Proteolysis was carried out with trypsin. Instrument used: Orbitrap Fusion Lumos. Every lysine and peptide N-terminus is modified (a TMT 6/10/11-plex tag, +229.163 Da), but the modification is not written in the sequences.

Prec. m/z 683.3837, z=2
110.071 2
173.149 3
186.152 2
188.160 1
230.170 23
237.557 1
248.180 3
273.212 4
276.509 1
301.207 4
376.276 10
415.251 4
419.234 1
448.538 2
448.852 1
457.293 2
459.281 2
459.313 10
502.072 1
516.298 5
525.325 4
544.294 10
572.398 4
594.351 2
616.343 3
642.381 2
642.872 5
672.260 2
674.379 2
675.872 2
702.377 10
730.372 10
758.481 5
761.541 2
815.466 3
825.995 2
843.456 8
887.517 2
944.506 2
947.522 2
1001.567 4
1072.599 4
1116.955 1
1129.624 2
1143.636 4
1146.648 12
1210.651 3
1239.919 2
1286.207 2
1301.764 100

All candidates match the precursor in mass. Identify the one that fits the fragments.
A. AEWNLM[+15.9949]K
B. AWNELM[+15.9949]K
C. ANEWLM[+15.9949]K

C fits best. Matching b and y ions: 4 for A, 4 for B and 6 for C.

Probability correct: 0.99
Fragment matches: 230.170 = cleaved tag, 273.212 = a1, 301.207 = b1, 376.276 = y1, 415.251 = b2, 459.313 = y2-CH4SO, 516.298 = a3, 544.294 = b3, 572.398 = y3-CH4SO, 674.379 = parent-H2O++, 702.377 = a4, 730.372 = b4, 758.481 = y4-CH4SO, 815.466 = a5, 843.456 = b5, 887.517 = y5-CH4SO, 1001.567 = y6-CH4SO